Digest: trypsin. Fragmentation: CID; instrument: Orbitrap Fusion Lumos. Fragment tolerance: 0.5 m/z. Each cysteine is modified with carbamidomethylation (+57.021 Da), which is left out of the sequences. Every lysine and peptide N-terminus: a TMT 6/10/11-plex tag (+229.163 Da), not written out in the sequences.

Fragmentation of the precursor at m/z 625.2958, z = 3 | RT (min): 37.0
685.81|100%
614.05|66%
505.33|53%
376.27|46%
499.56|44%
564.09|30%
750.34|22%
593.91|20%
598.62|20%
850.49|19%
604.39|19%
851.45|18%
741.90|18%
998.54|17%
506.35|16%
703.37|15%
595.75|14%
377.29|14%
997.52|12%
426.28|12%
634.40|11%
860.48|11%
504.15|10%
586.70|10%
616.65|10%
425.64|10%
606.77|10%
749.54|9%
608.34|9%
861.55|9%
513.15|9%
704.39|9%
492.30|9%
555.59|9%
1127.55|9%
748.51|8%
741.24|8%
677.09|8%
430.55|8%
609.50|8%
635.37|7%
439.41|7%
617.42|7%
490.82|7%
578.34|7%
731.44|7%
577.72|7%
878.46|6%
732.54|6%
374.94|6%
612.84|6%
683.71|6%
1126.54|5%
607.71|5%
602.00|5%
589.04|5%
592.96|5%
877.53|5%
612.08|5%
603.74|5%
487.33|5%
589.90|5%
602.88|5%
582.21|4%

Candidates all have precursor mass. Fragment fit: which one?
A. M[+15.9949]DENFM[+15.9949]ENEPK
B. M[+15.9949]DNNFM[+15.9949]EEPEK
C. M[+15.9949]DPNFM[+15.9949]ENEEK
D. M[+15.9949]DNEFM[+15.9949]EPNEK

Candidate C. How many b and y ions match? 5 for A, 13 for B, 16 for C and 7 for D.

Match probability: 99%
Annotated peaks: y1 at 376.27 | b5(2+) at 425.64 | y5(2+) at 439.41 | y2-18 at 487.33 | b2 at 492.30 | b6(2+) at 499.56 | y2 at 505.33 | y2 13C at 506.35 | y6(2+) at 513.15 | b7(2+) at 564.09 | y7(2+) at 586.70 | y3 at 634.40 | b4 at 703.37 | b4 13C at 704.39 | y4-17 at 731.44 | y4 at 748.51 | y10(2+) at 749.54 | b5 at 850.49 | y5-17 at 860.48 | y5 at 877.53 | b6 at 997.52 | b7 at 1126.54